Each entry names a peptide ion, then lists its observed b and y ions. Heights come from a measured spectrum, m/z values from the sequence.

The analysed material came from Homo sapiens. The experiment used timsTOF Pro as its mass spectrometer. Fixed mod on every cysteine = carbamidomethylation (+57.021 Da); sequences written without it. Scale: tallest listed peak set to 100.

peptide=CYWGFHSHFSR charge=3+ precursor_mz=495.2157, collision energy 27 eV
262.151[58%] y2
385.688[73%] y6 2+
409.219[37%] y3
487.733[48%] y8 2+
510.181[51%] b3
546.278[25%] y4
567.202[38%] b4
580.773[59%] y9 2+
633.310[100%] y5
662.305[42%] y10 2+
770.369[47%] y6
974.459[18%] y8

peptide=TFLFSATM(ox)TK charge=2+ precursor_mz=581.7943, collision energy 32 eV
248.160[18%] y2
249.123[24%] b2
362.207[35%] b3
395.196[23%] y3
496.244[57%] y4
509.276[10%] b4
567.281[40%] y5
596.308[15%] b5
654.313[60%] y6
768.393[8%] b7
801.381[100%] y7
914.465[14%] y8

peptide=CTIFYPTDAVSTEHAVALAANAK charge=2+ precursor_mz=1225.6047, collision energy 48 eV
332.193[71%] y3
403.230[71%] y4
474.267[49%] y5
522.238[88%] b4
587.351[89%] y6
658.388[41%] y7
685.301[27%] b5
757.457[100%] y8
828.494[45%] y9
883.402[12%] b7
965.553[44%] y10
1069.466[26%] b9
1094.595[12%] y11
1168.534[66%] b10

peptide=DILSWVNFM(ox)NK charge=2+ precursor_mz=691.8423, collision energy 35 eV
229.118[38%] b2
261.156[44%] y2
342.202[50%] b3
408.191[83%] y3
429.234[16%] b4
555.260[55%] y4
615.314[32%] b5
669.302[100%] y5
768.371[45%] y6
954.450[73%] y7
1041.482[78%] y8
1154.566[14%] y9

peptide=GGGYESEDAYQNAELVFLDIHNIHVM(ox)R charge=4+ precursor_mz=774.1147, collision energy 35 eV
335.135[43%] b4
421.223[18%] y3
461.737[38%] y7 2+
464.178[27%] b5
518.279[24%] y8 2+
551.210[6%] b6
558.282[21%] y4
575.793[51%] y9 2+
632.335[29%] y10 2+
671.366[16%] y5
680.252[33%] b7
705.869[12%] y11 2+
755.403[30%] y12 2+
785.409[40%] y6
795.279[25%] b8
811.945[100%] y13 2+
866.316[26%] b9
876.467[42%] y14 2+
911.985[21%] y15 2+
922.468[16%] y7
969.007[25%] y16 2+
1029.380[5%] b10
1033.036[27%] y17 2+
1035.552[5%] y8
1114.568[11%] y18 2+
1150.579[21%] y9
1155.021[26%] b21 2+
1157.438[28%] b11
1263.663[28%] y10
1271.481[41%] b12
1410.731[18%] y11

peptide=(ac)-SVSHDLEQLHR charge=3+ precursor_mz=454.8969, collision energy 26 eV
277.164[100%] y4 2+
284.622[47%] b5 2+
398.227[27%] y6 2+
425.262[39%] y3
453.209[13%] b4
553.320[93%] y4
568.236[46%] b5
681.320[33%] b6
682.363[43%] y5
795.447[23%] y6
810.363[20%] b7

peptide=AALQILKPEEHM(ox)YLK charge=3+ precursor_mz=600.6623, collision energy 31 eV
384.224[34%] b4
531.750[33%] y8 2+
570.296[100%] y4
595.797[81%] y9 2+
652.339[74%] y10 2+
707.354[19%] y5
708.881[47%] y11 2+
772.911[61%] y12 2+
829.453[47%] y13 2+
836.397[28%] y6
864.971[20%] y14 2+
1062.492[84%] y8
1190.587[63%] y9

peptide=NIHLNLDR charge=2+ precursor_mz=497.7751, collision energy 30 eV
228.134[7%] b2
290.146[12%] y2
365.193[26%] b3
403.230[36%] y3
478.277[19%] b4
517.273[59%] y4
592.320[8%] b5
630.357[100%] y5
705.404[5%] b6
767.416[44%] y6
820.431[9%] b7

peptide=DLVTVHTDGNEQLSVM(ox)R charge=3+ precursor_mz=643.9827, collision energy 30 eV
229.118[48%] b2
328.187[78%] b3
508.255[94%] y4
591.275[100%] b11 2+
621.339[55%] y5
749.397[31%] y6
801.881[64%] y14 2+
851.415[83%] y15 2+
938.458[46%] b9
1049.504[23%] y9
1181.543[27%] b11
1265.579[11%] y11